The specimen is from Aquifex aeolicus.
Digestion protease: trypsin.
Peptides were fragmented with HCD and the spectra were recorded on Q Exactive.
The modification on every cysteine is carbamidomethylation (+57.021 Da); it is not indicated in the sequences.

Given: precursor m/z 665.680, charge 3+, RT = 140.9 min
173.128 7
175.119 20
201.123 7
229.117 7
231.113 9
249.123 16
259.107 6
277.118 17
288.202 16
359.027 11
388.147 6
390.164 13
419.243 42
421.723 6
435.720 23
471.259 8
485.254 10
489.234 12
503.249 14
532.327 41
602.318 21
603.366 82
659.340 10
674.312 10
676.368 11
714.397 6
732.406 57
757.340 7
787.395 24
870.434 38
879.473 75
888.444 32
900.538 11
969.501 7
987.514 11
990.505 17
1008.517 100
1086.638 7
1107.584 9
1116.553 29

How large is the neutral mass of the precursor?
That works out to 1994.018 Da: (m/z − 1.00728) × 3.

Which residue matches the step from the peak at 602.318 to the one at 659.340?
Subtraction gives 57.022, which matches the residue mass of glycine (G) (57.021).

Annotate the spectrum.
173.128 (internal TV-CO); 175.119 (y1); 201.123 (internal TV); 229.117 (internal EV); 249.123 (internal EF-CO); 259.107 (internal EF-H2O); 277.118 (internal EF); 288.202 (y2); 390.164 (internal PYE); 419.243 (y3); 489.234 (internal PYEV); 503.249 (b4); 532.327 (y4); 602.318 (b5); 603.366 (y5); 659.340 (b6); 674.312 (internal PYEVGQ); 714.397 (y6-H2O); 732.406 (y6); 787.395 (b7); 870.434 (b8-H2O); 879.473 (y7); 888.444 (b8); 969.501 (b9-H2O); 987.514 (b9); 990.505 (y8-H2O); 1008.517 (y8); 1107.584 (y9); 1116.553 (b10)

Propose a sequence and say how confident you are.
{"LPYEVGQTVEFEALMLR": "99%"}

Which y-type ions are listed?
y1, y2, y3, y4, y5, y6, y7, y8 and y9.

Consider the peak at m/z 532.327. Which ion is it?
m/z 532.327: y4, the last 4 residues (LMLR), charge 1+.